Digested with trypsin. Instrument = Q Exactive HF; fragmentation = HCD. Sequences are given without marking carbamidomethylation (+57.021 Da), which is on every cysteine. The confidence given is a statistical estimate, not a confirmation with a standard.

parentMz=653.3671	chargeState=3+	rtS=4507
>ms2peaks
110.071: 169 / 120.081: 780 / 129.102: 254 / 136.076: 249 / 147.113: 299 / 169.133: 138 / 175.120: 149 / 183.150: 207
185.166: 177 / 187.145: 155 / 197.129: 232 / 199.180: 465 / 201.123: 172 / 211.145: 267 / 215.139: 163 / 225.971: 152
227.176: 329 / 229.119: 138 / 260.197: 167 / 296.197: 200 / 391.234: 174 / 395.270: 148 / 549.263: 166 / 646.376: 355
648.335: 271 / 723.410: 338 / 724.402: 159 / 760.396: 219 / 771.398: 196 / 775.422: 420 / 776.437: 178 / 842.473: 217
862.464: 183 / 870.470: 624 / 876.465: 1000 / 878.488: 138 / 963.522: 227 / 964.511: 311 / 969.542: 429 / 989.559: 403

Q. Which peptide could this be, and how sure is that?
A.
1. VPVVVDGGFVLTESDAILK [99%]

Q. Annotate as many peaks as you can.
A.
y1 +K 147.113
y2 +L 260.197
y3(2+) +I 187.145
y6 +SDA 646.376
y7 +E 775.422
y8 +T 876.465
y9 +L 989.559
b2 +VP 197.129
b3 +V 296.197
b4 +V 395.270
b8 723.410
b9 +F 870.470
b10 +V 969.542
y1-18 129.102
a2 169.133
a9 842.473
internal-IL-28 199.180
internal-LT 215.139
internal-IL 227.176
immonium F 120.081